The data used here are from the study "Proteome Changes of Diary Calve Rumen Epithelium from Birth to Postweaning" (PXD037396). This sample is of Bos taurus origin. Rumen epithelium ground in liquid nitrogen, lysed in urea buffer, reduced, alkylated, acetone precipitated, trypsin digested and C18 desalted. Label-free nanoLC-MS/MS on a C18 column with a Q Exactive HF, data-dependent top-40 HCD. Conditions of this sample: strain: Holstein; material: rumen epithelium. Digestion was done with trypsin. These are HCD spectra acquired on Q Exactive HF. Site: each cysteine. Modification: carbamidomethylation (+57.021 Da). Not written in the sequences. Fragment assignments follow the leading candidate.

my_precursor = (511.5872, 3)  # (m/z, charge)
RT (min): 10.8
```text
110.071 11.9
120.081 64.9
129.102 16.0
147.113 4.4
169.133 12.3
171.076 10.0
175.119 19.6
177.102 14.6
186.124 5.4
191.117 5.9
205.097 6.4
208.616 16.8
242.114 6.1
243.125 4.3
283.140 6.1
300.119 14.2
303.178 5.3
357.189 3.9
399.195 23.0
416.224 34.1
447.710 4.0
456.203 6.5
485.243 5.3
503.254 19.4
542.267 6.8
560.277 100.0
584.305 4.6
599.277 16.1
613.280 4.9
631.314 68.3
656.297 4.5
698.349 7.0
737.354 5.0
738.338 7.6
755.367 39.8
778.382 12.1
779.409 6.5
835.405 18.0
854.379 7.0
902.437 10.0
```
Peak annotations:
175.119 → y1
303.178 → y3
416.224 → y4
208.616 → y4^2
503.254 → y5
560.277 → y6
631.314 → y7
778.382 → y8
835.405 → y9
599.277 → b6
698.349 → b7
755.367 → b8
902.437 → b9
399.195 → y4-NH3
485.243 → y5-H2O
243.125 → y5-H2O^2
542.267 → y6-H2O
283.140 → b3-NH3
737.354 → b8-H2O
738.338 → b8-NH3
171.076 → int(P(ox)G)
177.102 → int(GF-CO)
186.124 → int(GK)
205.097 → int(GF)
242.114 → int(P(ox)GA)
300.119 → int(P(ox)GE)
120.081 → immonium F
Assignment: NGKP(ox)GEVGFAGSP(ox)GAR
How sure: 0.70
Runners-up: something else (prob. 0.30)